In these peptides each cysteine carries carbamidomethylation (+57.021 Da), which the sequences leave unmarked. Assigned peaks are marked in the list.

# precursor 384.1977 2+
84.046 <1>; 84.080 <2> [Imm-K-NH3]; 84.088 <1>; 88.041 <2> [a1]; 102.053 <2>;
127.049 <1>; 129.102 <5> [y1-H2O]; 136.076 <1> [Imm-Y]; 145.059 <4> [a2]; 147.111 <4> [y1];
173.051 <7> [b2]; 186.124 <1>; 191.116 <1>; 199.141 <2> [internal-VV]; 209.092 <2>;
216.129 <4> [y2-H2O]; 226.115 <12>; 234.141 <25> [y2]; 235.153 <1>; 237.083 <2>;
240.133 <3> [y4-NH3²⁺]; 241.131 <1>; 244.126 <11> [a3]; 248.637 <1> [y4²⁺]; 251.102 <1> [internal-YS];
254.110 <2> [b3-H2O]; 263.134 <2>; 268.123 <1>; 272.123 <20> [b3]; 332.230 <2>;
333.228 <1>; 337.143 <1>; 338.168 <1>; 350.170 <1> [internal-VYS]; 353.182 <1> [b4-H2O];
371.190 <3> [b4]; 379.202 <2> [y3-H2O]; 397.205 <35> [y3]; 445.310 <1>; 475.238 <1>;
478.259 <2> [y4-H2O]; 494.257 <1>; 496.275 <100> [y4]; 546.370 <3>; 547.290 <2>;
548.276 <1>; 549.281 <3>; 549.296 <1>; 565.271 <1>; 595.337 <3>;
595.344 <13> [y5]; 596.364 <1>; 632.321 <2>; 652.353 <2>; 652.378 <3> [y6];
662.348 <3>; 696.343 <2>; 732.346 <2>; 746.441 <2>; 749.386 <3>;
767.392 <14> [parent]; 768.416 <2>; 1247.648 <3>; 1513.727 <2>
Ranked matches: {"DGVVYSK": "high"}
Molecular formula: C34H54N8O12
Observed mass: 766.381 Da

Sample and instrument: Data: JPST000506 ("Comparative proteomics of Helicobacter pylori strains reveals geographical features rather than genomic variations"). Sample details: organism: Helicobacter pylori. The peptides come from proteins digested with trypsin.